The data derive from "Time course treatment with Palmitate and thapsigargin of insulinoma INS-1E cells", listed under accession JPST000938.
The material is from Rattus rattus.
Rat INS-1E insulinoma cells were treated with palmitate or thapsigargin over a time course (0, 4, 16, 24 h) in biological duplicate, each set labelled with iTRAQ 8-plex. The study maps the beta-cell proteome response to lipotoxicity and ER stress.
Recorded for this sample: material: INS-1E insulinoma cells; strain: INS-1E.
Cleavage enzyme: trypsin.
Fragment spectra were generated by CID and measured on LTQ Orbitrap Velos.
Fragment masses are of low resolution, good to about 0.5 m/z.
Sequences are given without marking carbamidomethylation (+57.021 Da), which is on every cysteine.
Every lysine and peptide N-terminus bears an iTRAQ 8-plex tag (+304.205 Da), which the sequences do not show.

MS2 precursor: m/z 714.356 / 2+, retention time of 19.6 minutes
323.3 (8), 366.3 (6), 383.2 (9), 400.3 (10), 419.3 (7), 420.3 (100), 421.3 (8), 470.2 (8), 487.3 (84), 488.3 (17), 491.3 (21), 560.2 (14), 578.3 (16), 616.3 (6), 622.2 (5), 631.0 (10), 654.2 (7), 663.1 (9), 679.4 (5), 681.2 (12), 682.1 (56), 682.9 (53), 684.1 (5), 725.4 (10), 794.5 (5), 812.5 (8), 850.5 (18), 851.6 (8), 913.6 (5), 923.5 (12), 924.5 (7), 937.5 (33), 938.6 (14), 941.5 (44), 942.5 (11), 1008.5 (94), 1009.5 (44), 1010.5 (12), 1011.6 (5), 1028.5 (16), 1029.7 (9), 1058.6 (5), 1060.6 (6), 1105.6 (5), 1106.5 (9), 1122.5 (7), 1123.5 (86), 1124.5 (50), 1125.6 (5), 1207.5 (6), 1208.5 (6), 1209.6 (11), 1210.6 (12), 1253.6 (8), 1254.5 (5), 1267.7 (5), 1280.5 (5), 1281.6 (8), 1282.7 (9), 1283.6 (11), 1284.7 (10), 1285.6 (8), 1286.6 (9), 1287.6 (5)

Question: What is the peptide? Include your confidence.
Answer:
* DASFSESPQR (0.99)

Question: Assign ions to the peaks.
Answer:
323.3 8 unassigned
366.3 6 unassigned
383.2 9 y3-NH3
400.3 10 y3
419.3 7 unassigned
420.3 100 b1
421.3 8 b1 13C
470.2 8 y4-NH3
487.3 84 y4
488.3 17 y4 13C
491.3 21 b2
560.2 14 b3-H2O
578.3 16 b3
616.3 6 y5
622.2 5 unassigned
631.0 10 unassigned
654.2 7 unassigned
663.1 9 unassigned
679.4 5 unassigned
681.2 12 unassigned
682.1 56 unassigned
682.9 53 unassigned
684.1 5 unassigned
725.4 10 b4
794.5 5 b5-H2O
812.5 8 b5
850.5 18 y7
851.6 8 y7 13C
913.6 5 unassigned
923.5 12 b6-H2O
924.5 7 b6-H2O 13C
937.5 33 y8
938.6 14 y8 13C
941.5 44 b6
942.5 11 b6 13C
1008.5 94 y9
1009.5 44 y9 13C
1010.5 12 unassigned
1011.6 5 unassigned
1028.5 16 b7
1029.7 9 b7 13C
1058.6 5 unassigned
1060.6 6 unassigned
1105.6 5 unassigned
1106.5 9 unassigned
1122.5 7 unassigned
1123.5 86 unassigned
1124.5 50 unassigned
1125.6 5 b8
1207.5 6 unassigned
1208.5 6 unassigned
1209.6 11 unassigned
1210.6 12 unassigned
1253.6 8 b9
1254.5 5 b9 13C
1267.7 5 unassigned
1280.5 5 unassigned
1281.6 8 unassigned
1282.7 9 unassigned
1283.6 11 unassigned
1284.7 10 unassigned
1285.6 8 unassigned
1286.6 9 unassigned
1287.6 5 unassigned

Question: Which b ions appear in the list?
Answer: b1, b2, b3, b4, b5, b6, b7, b8 and b9.

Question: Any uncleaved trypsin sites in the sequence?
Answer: No missed cleavages.

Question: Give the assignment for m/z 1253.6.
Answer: m/z 1253.6 is b9: the first 9 residues (DASFSESPQ), charge 1+.

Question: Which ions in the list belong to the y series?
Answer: y3, y4, y5, y7, y8 and y9.